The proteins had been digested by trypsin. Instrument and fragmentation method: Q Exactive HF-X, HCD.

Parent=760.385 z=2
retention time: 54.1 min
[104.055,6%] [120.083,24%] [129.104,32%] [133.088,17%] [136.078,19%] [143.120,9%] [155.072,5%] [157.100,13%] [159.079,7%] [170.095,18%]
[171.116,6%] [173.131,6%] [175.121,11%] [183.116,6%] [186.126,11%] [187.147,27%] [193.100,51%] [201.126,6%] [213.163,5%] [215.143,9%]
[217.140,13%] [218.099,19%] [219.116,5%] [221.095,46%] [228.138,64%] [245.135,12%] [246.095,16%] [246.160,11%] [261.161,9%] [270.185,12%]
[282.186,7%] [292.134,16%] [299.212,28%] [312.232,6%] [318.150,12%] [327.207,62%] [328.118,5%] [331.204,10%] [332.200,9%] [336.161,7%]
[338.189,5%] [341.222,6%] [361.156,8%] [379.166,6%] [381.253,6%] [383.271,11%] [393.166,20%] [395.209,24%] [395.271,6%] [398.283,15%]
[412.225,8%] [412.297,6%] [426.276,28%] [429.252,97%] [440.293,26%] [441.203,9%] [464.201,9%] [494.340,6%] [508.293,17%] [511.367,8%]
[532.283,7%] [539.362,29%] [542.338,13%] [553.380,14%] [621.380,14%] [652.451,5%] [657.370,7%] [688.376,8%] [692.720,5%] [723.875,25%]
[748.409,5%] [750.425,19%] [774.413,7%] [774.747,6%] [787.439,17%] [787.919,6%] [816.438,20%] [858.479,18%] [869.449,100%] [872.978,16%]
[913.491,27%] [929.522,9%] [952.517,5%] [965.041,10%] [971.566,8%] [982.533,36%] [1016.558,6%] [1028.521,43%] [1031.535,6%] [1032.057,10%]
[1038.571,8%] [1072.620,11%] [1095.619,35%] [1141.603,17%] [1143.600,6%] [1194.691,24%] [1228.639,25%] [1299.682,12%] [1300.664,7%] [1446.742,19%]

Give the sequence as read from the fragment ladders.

With a charge of 2+, the precursor at m/z 760.385 amounts to 1518.755 Da as a neutral molecule.

y ladder, read from the C-terminal end, beginning with water plus a proton (19.018):
y1 175.121: +156.103 = R
y2 338.189: +163.068 = Y
y3 395.209: +57.020 = G
y4 508.293: +113.084 = L/I
y5 621.380: +113.087 = L/I
y6 750.425: +129.045 = E
y7 913.491: +163.066 = Y
y8 1028.521: +115.030 = D
y9 1141.603: +113.082 = L/I
y10 1228.639: +87.036 = S
y11 1299.682: +71.043 = A
Last y ion to whole peptide (MH+): 220.08 = a gap that could be G + Y

b-ion series, N-terminus onward, starting at 1.007 (a proton):
b2 221.095: +220.088 = a gap that could be G + Y
b3 292.134: +71.039 = A
b4 379.166: +87.032 = S

These steps get as far as [220.088 Da]ASLDYELLGYR, leaving the gaps open. L is written for L/I.

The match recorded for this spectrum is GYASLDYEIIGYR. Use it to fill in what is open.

220.088: GY, 220.085 by calculation
Its calculated mass is 1518.735 Da, and the precursor gives 1518.755.

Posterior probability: 99%
Assigned peaks: 175.12 y_1; 338.19 y_2; 395.21 y_3; 508.29 y_4; 621.38 y_5; 750.43 y_6; 913.49 y_7; 1028.52 y_8; 1141.60 y_9; 1228.64 y_10; 1299.68 y_11; 221.10 b_2; 292.13 b_3; 379.17 b_4; 361.16 b_4-H2O; 193.10 a_2; 136.08 Imm-Y
Likely co-fragmented peptide: GVAVVIIPDDIPANK, charge 2, m/z 760.95; its peaks: 157.10 b_2; 228.14 b_3; 261.16 y_2; 327.21 b_4; 332.20 y_3; 426.28 b_5; 429.25 y_4; 539.36 b_6; 542.34 y_5; 652.45 b_7; 657.37 y_6; 869.45 y_8; 982.53 y_9; 1095.62 y_10; 1194.69 y_11